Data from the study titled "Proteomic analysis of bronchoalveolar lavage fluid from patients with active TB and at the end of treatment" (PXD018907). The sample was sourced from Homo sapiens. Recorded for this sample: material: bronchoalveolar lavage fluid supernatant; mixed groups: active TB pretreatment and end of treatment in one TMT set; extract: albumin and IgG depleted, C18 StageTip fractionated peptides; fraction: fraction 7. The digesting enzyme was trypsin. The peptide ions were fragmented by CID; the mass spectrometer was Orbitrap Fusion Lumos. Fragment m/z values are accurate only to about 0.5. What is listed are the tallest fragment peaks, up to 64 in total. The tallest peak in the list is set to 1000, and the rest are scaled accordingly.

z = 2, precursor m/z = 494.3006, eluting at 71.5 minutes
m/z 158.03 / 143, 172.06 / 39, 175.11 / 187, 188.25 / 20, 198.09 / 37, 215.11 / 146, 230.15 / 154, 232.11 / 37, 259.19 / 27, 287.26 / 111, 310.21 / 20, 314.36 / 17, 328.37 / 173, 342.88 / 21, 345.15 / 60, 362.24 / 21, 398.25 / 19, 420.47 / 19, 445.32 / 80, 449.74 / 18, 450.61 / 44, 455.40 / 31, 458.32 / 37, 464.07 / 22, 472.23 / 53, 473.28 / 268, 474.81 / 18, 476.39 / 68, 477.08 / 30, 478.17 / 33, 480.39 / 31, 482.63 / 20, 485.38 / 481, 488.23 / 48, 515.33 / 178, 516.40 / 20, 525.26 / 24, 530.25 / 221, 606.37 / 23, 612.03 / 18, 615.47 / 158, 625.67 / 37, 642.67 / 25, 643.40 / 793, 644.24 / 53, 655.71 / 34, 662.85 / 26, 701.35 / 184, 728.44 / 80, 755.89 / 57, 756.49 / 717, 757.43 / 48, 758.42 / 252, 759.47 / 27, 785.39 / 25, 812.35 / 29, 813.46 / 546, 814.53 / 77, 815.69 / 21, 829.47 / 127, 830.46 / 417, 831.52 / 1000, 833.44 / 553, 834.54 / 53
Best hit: [TMT6plex]-GWGLLGR
Chance of being right: 99%
Modifications: a TMT 6/10/11-plex tag on the N-terminus | Theoretical neutral mass: 986.5864 Da | Intensity explained: 56% | Bonds covered: 6 of 6 | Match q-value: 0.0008 | Protein match: Neutrophil elastase (ELANE, P08246) | Location: 155-161 | Species: Homo sapiens | Termini: one end was not made by the enzyme
Fragment matches: 158.03 is y1-17, 175.11 is y1, 215.11 is y2-17, 230.15 is y4^2, 232.11 is y2, 259.19 is a1, 287.26 is b1, 345.15 is y3, 445.32 is a2, 455.40 is b2-18, 458.32 is y4, 473.28 is b2, 485.38 is precursor-18^2, 515.33 is y5, 516.40 is y5 13C, 530.25 is b3, 643.40 is b4, 644.24 is b4 13C, 701.35 is y6, 728.44 is a5, 756.49 is b5, 757.43 is b5 13C, 813.46 is b6, 814.53 is b6 13C